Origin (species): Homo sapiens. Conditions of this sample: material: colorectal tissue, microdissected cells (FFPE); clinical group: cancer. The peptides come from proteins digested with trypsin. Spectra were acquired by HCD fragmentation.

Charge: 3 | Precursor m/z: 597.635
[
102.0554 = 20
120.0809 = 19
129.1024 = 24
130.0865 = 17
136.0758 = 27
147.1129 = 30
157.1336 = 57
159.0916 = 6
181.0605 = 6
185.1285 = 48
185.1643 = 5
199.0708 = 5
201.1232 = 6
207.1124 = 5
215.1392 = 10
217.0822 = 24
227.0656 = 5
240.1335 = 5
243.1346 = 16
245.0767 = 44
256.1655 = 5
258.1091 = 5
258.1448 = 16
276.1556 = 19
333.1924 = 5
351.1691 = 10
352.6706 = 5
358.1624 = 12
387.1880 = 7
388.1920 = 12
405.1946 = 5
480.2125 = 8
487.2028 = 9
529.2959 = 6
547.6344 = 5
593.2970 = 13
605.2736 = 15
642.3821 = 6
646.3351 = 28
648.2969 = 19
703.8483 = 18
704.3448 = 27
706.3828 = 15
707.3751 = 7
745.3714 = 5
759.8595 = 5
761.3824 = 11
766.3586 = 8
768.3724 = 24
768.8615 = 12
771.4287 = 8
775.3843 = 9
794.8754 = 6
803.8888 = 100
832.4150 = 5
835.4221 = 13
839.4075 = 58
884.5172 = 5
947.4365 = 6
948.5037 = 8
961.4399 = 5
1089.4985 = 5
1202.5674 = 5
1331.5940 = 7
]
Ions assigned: 147.1129: y1, 276.1556: y2, 405.1946: y3, 646.3351: y11++, 703.8483: y12++, 768.3724: y13++, 803.8888: y14++, 839.4075: y15++, 185.1285: b2, 256.1655: b3, 129.1024: y1-H2O, 130.0865: y1-NH3, 258.1448: y2-H2O, 387.1880: y3-H2O, 759.8595: y13-NH3++, 157.1336: a2, 201.1232: int(SL), 215.1392: int(LE-CO), 217.0822: int(ED-CO), 227.0656: int(ED-H2O), 243.1346: int(LE), 245.0767: int(ED), 102.0554: immonium E, 159.0916: immonium W, 704.3448: y12++ isotope
Putative IDs:
1) LAAEDGWRSSSLLEEK: very strong
Modifications: none
Formula: C77H123N21O28
Calculated monoisotopic mass: 1789.8846 Da
Explained intensity: 64%
Protein match: Coronin-2A (CORO2A, Q92828)
Protein positions: 433-448
Protein's organism: Homo sapiens
Order not fixed by the main ion series: G6-L13